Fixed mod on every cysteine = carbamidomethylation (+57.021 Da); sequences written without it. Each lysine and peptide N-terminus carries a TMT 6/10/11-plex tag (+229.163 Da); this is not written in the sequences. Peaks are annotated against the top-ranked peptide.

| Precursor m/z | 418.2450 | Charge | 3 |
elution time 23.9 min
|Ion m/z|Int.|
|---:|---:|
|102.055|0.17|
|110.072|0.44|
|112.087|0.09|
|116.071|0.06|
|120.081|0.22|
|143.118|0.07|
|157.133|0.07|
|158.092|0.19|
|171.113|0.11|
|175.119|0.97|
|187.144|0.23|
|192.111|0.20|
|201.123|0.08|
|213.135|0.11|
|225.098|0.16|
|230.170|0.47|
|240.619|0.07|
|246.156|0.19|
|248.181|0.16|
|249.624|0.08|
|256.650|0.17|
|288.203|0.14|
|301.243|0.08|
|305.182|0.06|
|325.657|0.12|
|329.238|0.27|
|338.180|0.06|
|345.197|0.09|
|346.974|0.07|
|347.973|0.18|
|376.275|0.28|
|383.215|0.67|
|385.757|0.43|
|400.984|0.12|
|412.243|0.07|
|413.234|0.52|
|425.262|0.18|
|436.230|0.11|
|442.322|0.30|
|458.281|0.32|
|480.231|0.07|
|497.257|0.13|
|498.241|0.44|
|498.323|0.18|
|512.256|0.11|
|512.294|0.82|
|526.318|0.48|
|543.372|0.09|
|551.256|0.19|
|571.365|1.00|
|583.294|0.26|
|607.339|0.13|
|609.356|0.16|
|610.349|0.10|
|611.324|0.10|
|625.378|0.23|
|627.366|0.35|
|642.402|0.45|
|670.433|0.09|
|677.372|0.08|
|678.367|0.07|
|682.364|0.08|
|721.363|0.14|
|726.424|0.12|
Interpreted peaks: b3 571.365, y1 175.119, y3 383.215, whole tag 230.170, Imm-H 110.072, b2 458.281, y5 583.294, y3++ 192.111, y1-NH3 158.092, Imm-E 102.055, y4 512.256, b1 345.197, Imm-R-NH3 112.087, b4 670.433, a3 543.372, y6 682.364, precursor-H2O+++ 412.243
Ranked matches:
* DILVAEAHR (confidence 98%)
Modifications: only the fixed ones
Elemental formula: C52[13C]4H94N15[15N]O16
Calculated monoisotopic mass: 1251.7138 Da
Matched intensity: 37%
Bond coverage: 7 of 8

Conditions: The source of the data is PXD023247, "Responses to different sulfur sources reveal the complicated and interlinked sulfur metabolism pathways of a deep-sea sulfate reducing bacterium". The sample was taken from Oceanidesulfovibrio marinus. Experimental condition: run type: fraction series; strain: CS1; material: cells. Protease used: trypsin. Spectra were acquired by HCD fragmentation; the instrument was Q Exactive Plus.